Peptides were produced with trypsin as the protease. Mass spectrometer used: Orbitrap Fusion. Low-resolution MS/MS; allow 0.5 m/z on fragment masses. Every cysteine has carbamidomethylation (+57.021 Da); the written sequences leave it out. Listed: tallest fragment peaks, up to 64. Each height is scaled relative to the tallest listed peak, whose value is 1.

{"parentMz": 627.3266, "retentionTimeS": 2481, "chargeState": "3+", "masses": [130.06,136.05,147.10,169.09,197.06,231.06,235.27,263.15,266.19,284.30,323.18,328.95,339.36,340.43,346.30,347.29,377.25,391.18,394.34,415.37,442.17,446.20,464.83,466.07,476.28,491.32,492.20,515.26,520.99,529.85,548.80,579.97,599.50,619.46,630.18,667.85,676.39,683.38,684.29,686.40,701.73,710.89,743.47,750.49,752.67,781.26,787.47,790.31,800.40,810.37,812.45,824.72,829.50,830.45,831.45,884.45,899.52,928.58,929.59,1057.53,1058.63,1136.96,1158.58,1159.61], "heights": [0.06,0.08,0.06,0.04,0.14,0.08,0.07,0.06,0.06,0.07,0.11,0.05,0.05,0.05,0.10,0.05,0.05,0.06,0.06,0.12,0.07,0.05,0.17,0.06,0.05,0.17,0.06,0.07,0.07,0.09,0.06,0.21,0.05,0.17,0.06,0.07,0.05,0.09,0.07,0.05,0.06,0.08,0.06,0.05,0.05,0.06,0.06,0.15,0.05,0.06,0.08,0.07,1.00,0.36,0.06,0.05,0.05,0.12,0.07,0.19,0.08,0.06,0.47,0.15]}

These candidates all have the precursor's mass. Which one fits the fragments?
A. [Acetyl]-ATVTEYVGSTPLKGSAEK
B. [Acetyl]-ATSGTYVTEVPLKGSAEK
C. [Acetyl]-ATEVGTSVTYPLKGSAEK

Selected: B, [Acetyl]-ATSGTYVTEVPLKGSAEK.

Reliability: near certain, 99%
Annotated peaks:
imm Y	136.05
y_1	147.10
b_2-H2O	197.06
y_8 2+	415.37
b_5-H2O	442.17
y_9 2+	464.83
y_5	491.32
y_5 iso1	492.20
y_11 2+	579.97
y_6	619.46
y_13 2+	710.89
y_15 2+	790.31
y_8-NH3	812.45
y_8	829.50
y_8 iso1	830.45
y_9	928.58
y_9 iso1	929.59
y_10	1057.53
y_10 iso1	1058.63
y_11	1158.58
y_11 iso1	1159.61